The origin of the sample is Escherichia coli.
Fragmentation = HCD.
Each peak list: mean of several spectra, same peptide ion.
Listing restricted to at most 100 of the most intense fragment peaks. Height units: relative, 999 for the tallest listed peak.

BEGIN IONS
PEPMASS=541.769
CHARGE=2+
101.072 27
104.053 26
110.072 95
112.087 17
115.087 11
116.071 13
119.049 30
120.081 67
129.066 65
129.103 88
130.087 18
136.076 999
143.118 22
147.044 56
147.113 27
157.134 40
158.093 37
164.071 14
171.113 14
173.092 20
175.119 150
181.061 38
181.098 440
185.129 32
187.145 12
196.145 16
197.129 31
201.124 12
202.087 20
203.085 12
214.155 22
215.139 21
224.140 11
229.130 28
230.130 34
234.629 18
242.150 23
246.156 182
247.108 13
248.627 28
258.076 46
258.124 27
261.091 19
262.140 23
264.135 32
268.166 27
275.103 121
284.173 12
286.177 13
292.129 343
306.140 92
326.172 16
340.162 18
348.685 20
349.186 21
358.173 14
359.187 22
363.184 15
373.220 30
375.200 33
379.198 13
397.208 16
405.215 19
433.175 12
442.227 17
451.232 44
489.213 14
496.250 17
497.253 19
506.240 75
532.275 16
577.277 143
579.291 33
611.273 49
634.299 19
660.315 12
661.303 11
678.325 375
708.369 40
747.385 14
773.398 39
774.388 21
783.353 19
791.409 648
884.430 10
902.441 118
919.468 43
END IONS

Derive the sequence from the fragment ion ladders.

The precursor is at m/z 541.769, its charge is 2+, and its neutral mass is 1081.523 Da.

In the y series, reading runs from the C-terminus and begins at water plus a proton (19.018):
y1 175.119: +156.101 = R
y2 246.156: +71.037 = A
y3 375.200: +129.044 = E
y4 506.240: +131.040 = M
y6 678.325: +172.085 = a gap (could be A + T, in either order)
y7 791.409: +113.084 = L/I
y8 919.468: +128.059 = Q
Mass difference, last y ion to MH+: 163.06 = Y

In the b series, reading runs from the N-terminus and begins at a proton (1.007):
b2 292.129: +291.122 = a gap (could be Q + Y, in either order)
b3 405.215: +113.086 = L/I

Result: YQL<172.085>MEAR, incomplete where a mass is shown. Any L could be I.

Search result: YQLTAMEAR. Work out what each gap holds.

172.085 Da is TA, whose residues add up to 172.085.
Whole peptide: calculated 1081.523 Da, measured 1081.523.

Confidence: 99%
Fragment ions: 175.119 is y1, 246.156 is y2, 375.200 is y3, 506.240 is y4, 678.325 is y6, 791.409 is y7, 919.468 is y8, 292.129 is b2, 405.215 is b3, 158.093 is y1-NH3, 229.130 is y2-NH3, 358.173 is y3-NH3, 489.213 is y4-NH3, 660.315 is y6-H2O, 661.303 is y6-NH3, 773.398 is y7-H2O, 774.388 is y7-NH3, 902.441 is y8-NH3, 451.232 is y8-H2O^2, 275.103 is b2-NH3, 264.135 is a2, 173.092 is internal TA, 187.145 is internal LT-CO, 197.129 is internal LT-H2O, 203.085 is internal AM, 214.155 is internal QL-CO, 215.139 is internal LT, 242.150 is internal QL, 261.091 is internal ME, 268.166 is internal LTA-H2O, 286.177 is internal LTA, 433.175 is internal TAME, 101.072 is imm(Q), 104.053 is imm(M), 112.087 is imm(R-NH3), 136.076 is imm(Y)